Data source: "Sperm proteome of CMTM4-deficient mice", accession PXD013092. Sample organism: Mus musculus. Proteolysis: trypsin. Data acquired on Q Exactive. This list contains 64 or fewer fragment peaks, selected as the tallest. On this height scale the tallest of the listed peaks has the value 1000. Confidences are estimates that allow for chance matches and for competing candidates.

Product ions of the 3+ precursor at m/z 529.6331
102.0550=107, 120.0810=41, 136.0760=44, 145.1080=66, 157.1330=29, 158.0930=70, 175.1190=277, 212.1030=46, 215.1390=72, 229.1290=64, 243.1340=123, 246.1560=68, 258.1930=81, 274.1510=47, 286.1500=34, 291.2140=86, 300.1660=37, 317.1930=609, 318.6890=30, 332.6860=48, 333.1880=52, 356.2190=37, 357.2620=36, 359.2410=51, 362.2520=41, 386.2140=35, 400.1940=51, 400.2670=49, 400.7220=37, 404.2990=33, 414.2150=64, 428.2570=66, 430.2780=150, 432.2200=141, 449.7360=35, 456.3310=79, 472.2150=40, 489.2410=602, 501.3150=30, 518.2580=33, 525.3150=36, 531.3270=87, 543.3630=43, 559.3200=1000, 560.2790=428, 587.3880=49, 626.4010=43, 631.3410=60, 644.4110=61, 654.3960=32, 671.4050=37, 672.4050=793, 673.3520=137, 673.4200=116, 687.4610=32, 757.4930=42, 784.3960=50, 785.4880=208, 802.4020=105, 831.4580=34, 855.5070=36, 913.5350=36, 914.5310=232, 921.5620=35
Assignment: (itraq4)-IATENGAPMPLGK(itraq4)
Est. probability: 85%
Modified residues: an iTRAQ 4-plex tag on the N-terminus and an iTRAQ 4-plex tag on K13
Calculated monoisotopic mass: 1585.8741 Da
Error: +2.1 ppm
Matched intensity: 25%
Bond coverage: 5 of 12
Source protein: Synaptic vesicle 2-related protein (Svop, Q8BFT9)
Species: Mus musculus
Measured neutral mass: 1585.877 Da
Stretches of unproven order: A2-T3, G6-G12
Fragment assignments:
  102.0550 E immonium
  145.1080 tag ion
  258.1930 b1
  291.2140 y1
  430.2780 b3
  531.3270 a4
  559.3200 b4
  784.3960 b7-NH3
  914.5310 y8